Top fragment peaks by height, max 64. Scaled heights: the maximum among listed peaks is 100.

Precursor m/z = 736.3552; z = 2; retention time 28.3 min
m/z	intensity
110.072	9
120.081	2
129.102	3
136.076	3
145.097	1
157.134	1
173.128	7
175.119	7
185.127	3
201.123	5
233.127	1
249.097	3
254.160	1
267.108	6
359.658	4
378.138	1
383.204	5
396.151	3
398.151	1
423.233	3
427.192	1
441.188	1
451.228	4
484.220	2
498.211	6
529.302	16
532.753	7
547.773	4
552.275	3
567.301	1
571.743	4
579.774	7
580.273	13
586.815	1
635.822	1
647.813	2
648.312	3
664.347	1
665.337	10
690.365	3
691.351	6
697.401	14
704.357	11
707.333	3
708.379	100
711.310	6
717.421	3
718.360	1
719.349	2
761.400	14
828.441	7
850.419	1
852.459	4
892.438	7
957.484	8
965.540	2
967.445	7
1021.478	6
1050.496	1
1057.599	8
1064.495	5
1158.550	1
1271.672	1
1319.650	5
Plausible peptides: {"LAEHEMPGLM(+15.99)ATR": "99%"}
PTMs: oxidation on M10 | Theoretical neutral mass: 1470.6959 Da | Precursor mass error: -0.0 ppm | Bond coverage: 7 of 12 | Protein's organism: Frankia alni
Assignments: 697.401 y7-CH4SO, 761.400 y7, 580.273 b5, 704.357 parent-CH4SO++, 110.072 imm. H, 957.484 y9-CH4SO, 175.119 y1, 579.774 y10++, 828.441 y8-CH4SO, 892.438 y8, 1021.478 y9, 711.310 b6, 547.773 y10-CH4SO++, 451.228 b4, 423.233 a4, 185.127 b2, 396.151 internal EHE, 552.275 a5, 664.347 y6, 378.138 internal EHE-H2O, 157.134 a2, 398.151 internal HEM, 1158.550 y10

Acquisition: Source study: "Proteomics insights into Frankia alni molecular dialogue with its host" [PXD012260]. Source species: Frankia alni ACN14a. Experimental condition: strain: ACN14a. The peptides come from proteins digested with trypsin. The data come from Q Exactive.